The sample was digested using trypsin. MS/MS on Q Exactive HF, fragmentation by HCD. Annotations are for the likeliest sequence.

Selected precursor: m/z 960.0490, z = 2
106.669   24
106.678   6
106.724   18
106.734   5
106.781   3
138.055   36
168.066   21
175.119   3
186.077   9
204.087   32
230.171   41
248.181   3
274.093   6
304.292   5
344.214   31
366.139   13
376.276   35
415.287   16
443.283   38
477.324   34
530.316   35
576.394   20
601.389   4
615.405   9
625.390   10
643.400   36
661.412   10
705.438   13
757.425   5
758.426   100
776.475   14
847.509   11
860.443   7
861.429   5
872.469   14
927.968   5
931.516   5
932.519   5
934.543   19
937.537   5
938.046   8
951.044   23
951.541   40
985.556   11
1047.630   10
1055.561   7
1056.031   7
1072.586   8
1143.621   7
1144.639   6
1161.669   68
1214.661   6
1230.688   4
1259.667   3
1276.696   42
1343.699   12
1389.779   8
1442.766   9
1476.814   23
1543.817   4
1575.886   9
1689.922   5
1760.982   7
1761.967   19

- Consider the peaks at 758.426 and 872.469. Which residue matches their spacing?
  The interval measures 114.043 and matches asparagine (N), residue mass 114.043.

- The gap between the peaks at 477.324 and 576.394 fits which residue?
  The gap amounts to 99.070; the matching residue is valine (V) at residue mass 99.068.

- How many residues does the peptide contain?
  14 residues long.

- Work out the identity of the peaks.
  230.171 cleaved tag
344.214 b1
376.276 y1
415.287 a2
443.283 b2
477.324 y2
530.316 b3
576.394 y3
615.405 a4
625.390 b4-H2O
643.400 b4
705.438 y4
758.426 b5
776.475 y5
847.509 y6
872.469 b6
934.543 y7
951.044 prec-H2O++
951.541 prec-NH3++
985.556 b7
1047.630 y8
1055.561 b8-NH3
1072.586 b8
1143.621 b9
1144.639 y9-NH3
1161.669 y9
1214.661 b10
1259.667 y10-NH3
1276.696 y10
1343.699 b11
1389.779 y11
1442.766 b12
1476.814 y12
1543.817 b13
1575.886 y13

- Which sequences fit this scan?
  (tmt)-NVSLN(deam)NLSAAEVTK(tmt)
Match probability: 99%

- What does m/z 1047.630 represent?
  m/z 1047.630 is y8: the last 8 residues (LSAAEVTK), charge 1+.

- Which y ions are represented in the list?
  y1, y2, y3, y4, y5, y6, y7, y8, y9, y10, y11, y12 and y13.

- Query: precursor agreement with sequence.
  A theoretical m/z of 960.0461 puts the error at +3.0 ppm.

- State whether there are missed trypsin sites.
  No missed sites.